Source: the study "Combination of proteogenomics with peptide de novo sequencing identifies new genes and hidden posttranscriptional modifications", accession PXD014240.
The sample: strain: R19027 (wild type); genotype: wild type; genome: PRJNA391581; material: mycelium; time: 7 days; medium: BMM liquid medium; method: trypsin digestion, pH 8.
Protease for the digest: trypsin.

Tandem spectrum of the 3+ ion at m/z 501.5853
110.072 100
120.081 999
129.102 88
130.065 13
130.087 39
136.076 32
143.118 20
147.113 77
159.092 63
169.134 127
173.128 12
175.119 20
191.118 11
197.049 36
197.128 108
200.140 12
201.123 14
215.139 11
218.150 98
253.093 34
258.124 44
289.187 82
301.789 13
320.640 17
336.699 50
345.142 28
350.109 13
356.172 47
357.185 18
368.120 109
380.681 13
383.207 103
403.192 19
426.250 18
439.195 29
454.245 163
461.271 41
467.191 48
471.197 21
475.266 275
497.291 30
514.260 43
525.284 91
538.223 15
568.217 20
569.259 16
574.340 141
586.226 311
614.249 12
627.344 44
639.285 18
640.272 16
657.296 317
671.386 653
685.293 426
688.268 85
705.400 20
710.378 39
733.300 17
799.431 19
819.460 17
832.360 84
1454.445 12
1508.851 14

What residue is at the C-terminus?
Lysine, i.e. K.

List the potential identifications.
AFHN[Deamidated]DVFPVWAAK, probability 99%

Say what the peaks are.
110.072  imm(H)
120.081  imm(F)
129.102  y1-H2O
130.087  y1-NH3
147.113  y1
159.092  imm(W)
169.134  internal PV-CO
191.118  a2
197.128  internal PV
200.140  y2-H2O
201.123  y2-NH3
218.150  y2
253.093  internal HN[Deamidated]
258.124  internal WA
289.187  y3
356.172  b3
368.120  internal HN[Deamidated]D
383.207  internal PVW
454.245  internal PVWA
467.191  internal HN[Deamidated]DV
471.197  b4
475.266  y4
525.284  internal PVWAA
568.217  b5-H2O
574.340  y5
586.226  b5
657.296  a6
671.386  y6
685.293  b6
832.360  b7

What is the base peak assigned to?
It is imm(F) at m/z 120.081: the immonium ion of phenylalanine.